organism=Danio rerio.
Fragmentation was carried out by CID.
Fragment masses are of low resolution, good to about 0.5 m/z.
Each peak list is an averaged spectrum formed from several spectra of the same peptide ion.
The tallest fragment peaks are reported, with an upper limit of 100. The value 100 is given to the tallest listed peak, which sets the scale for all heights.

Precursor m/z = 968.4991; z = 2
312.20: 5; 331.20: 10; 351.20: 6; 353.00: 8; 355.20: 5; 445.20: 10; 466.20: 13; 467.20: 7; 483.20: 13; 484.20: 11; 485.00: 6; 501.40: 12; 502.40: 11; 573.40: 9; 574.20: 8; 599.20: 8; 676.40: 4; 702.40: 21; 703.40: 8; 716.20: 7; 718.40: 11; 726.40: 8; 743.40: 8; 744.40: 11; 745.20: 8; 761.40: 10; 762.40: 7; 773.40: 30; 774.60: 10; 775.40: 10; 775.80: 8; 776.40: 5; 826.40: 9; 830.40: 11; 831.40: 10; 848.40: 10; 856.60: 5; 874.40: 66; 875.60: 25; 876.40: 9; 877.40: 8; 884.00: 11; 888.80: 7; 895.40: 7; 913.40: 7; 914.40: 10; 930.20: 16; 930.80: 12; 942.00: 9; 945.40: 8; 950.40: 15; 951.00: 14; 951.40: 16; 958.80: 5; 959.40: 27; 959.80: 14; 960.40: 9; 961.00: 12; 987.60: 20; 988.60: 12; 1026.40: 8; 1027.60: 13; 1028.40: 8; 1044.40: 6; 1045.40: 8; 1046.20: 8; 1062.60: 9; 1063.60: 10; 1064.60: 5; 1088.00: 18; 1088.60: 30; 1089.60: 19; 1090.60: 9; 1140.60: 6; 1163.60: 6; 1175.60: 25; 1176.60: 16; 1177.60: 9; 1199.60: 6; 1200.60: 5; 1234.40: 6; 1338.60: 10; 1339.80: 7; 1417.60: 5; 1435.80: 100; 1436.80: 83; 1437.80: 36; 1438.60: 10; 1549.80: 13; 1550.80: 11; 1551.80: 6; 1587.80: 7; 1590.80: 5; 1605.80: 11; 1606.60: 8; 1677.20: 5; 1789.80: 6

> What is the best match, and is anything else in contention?
GDLTNPYSTITAEEIAIK (confident, 99%)

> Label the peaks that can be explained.
331.20 y3
483.20 b5-H2O
573.40 y5
702.40 y6
703.40 y6+i
718.40 y13²⁺
743.40 b7-H2O
744.40 b7-NH3
761.40 b7
773.40 y7
774.60 y7+i
830.40 b8-H2O
848.40 b8
856.60 y8-H2O
874.40 y8
875.60 y8+i
959.40 precursor-H2O²⁺
987.60 y9
988.60 y9+i
1044.40 b10-H2O
1045.40 b10-NH3
1062.60 b10
1088.60 y10
1089.60 y10+i
1163.60 b11
1175.60 y11
1176.60 y11+i
1338.60 y12
1435.80 y13
1436.80 y13+i
1549.80 y14
1550.80 y14+i
1587.80 b15-H2O
1605.80 b15
1789.80 b17

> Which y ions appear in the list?
y3, y5, y6, y7, y8, y9, y10, y11, y12, y13 and y14.

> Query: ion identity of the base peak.
m/z 1435.80 is y13: the last 13 residues (PYSTITAEEIAIK), charge 1+.